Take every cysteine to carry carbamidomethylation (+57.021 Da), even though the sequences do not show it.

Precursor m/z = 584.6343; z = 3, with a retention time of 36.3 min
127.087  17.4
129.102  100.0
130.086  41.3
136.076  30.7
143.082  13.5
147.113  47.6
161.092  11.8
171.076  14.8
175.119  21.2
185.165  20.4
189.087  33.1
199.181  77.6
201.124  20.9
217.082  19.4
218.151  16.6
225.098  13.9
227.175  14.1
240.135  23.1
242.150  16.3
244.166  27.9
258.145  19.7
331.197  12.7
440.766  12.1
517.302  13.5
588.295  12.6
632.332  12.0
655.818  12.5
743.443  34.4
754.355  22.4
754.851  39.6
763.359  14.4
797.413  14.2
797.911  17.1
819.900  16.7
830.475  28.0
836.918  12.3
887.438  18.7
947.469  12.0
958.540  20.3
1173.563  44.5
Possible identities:
#1 LIQSHPES(fo)AEDLKEK 35%
Measured neutral mass: 1750.881 Da
Annotated peaks:
127.087  17.4 [unknown]
129.102  100.0 [y1-H2O]
130.086  41.3 [y1-NH3]
136.076  30.7 [unknown]
143.082  13.5 [unknown]
147.113  47.6 [y1]
161.092  11.8 [unknown]
171.076  14.8 [unknown]
175.119  21.2 [unknown]
185.165  20.4 [unknown]
189.087  33.1 [unknown]
199.181  77.6 [a2]
201.124  20.9 [unknown]
217.082  19.4 [unknown]
218.151  16.6 [unknown]
225.098  13.9 [unknown]
227.175  14.1 [b2]
240.135  23.1 [unknown]
242.150  16.3 [unknown]
244.166  27.9 [unknown]
258.145  19.7 [y2-H2O]
331.197  12.7 [unknown]
440.766  12.1 [unknown]
517.302  13.5 [unknown]
588.295  12.6 [unknown]
632.332  12.0 [unknown]
655.818  12.5 [y11++]
743.443  34.4 [unknown]
754.355  22.4 [y13-H2O++]
754.851  39.6 [y13-NH3++]
763.359  14.4 [y13++]
797.413  14.2 [unknown]
797.911  17.1 [unknown]
819.900  16.7 [y14++]
830.475  28.0 [unknown]
836.918  12.3 [unknown]
887.438  18.7 [unknown]
947.469  12.0 [y8]
958.540  20.3 [unknown]
1173.563  44.5 [y10]

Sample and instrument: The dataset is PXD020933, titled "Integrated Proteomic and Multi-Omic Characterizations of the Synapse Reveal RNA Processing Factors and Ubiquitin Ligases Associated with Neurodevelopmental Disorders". Species listed for the study: Homo sapiens and Mus musculus. Sample conditions: strain: hiPSC-derived induced neurons; material: induced neurons; time: 3 weeks; extract: postsynaptic density fraction. Proteolysis was carried out with trypsin. Recorded with HCD fragmentation (instrument: Q Exactive).